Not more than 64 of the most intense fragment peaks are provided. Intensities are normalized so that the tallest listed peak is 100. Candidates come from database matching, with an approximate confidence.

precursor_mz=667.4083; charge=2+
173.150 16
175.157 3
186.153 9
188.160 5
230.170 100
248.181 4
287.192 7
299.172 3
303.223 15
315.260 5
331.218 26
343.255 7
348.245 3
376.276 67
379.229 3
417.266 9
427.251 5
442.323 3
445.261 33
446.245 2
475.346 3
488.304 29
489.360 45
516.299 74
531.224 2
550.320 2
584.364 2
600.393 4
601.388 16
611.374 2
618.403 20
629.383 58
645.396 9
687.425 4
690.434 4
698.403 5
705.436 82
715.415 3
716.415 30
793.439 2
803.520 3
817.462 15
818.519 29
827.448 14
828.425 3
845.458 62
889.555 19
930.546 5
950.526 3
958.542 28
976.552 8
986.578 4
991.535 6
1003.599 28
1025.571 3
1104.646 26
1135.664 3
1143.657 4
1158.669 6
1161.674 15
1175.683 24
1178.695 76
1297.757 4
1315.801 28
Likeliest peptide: [+229.1629]-TNAISEIK[+229.1629] (secure, 99%)
Modifications: a TMT 6/10/11-plex tag on the N-terminus and a TMT 6/10/11-plex tag on K8
Molecular formula: C53[13C]8H106N12[15N]2O18
Precursor mass error: +0.1 ppm
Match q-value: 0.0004
Order not shown by the fragments: none
Marked peaks: 230.170 (whole tag) | 299.172 (internal NAI) | 303.223 (a1) | 331.218 (b1) | 376.276 (y1) | 417.266 (a2) | 427.251 (b2-H2O) | 445.261 (b2) | 488.304 (a3) | 489.360 (y2) | 516.299 (b3) | 600.393 (y3-H2O) | 601.388 (a4) | 611.374 (b4-H2O) | 618.403 (y3) | 629.383 (b4) | 687.425 (y4-H2O) | 698.403 (b5-H2O) | 705.436 (y4) | 716.415 (b5) | 817.462 (a6) | 818.519 (y5) | 827.448 (b6-H2O) | 828.425 (b6-NH3) | 845.458 (b6) | 889.555 (y6) | 930.546 (a7) | 958.542 (b7) | 986.578 (y7-NH3) | 1003.599 (y7)

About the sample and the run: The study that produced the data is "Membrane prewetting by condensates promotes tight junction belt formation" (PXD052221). Organism of origin: Canis lupus familiaris. Experimental condition: strain: MDCK-II. The proteins had been digested by trypsin. Mass spectrometer used: Orbitrap Fusion Lumos.